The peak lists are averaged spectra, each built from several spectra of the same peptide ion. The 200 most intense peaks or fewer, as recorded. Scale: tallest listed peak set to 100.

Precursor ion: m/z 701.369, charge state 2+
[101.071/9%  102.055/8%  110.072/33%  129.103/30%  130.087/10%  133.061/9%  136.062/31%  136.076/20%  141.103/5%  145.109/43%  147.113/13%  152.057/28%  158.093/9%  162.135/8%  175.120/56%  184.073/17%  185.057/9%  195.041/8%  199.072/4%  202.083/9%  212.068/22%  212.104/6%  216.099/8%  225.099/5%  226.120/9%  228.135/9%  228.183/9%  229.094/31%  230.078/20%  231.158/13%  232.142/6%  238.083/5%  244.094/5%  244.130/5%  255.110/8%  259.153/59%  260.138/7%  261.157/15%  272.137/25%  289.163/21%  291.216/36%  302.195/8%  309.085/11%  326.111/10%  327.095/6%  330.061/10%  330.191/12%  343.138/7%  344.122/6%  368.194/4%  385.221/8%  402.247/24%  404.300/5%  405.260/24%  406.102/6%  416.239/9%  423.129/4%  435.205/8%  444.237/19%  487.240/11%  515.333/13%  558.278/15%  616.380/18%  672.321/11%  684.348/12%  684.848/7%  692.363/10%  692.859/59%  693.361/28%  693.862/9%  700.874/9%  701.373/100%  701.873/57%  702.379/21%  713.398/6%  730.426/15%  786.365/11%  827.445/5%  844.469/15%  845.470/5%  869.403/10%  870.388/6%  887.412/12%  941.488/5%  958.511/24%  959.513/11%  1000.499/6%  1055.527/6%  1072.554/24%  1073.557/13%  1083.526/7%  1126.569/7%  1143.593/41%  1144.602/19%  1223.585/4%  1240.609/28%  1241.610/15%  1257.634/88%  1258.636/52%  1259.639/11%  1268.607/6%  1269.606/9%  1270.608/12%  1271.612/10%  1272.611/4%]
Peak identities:
175.120	y1 +R
289.163	y2 +N
402.247	y3 +I
515.333	y4 +I
616.380	y5 +T
730.426	y6 +N
844.469	y7 +N
958.511	y8 +N
1072.554	y9 +N
1143.593	y10 +A
259.153	b1 +[iTRAQ4plex]-N
330.191	b2 +A
444.237	b3 +N
558.278	b4 +N
672.321	b5 +N
786.365	b6 +N
887.412	b7 +T
1000.499	b8 +I
158.093	y1-NH3
272.137	y2-NH3
385.221	y3-NH3
713.398	y6-NH3
827.445	y7-NH3
941.488	y8-NH3
1055.527	y9-NH3
1126.569	y10-NH3
869.403	b7-H2O
870.388	b7-NH3
231.158	a1
302.195	a2
416.239	a3
692.363	precursor-H2O^2+
692.859	precursor-NH3^2+
701.373	precursor^2+
216.099	internal NT
228.135	internal IN
229.094	internal NN
343.138	internal NNN
145.109	tag ion
693.361	precursor-NH3^2+ isotope
693.862	precursor-NH3^2+ 2nd isotope
701.873	precursor^2+ isotope
702.379	precursor^2+ 2nd isotope
845.470	y7 isotope
959.513	y8 isotope
1073.557	y9 isotope
1144.602	y10 isotope
Candidate: [iTRAQ4plex]-NANNNNTIINR
Confidence: very strong
Intensity explained: 55%

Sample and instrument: Taxon: Plasmodium falciparum. The experiment used HCD for fragmentation.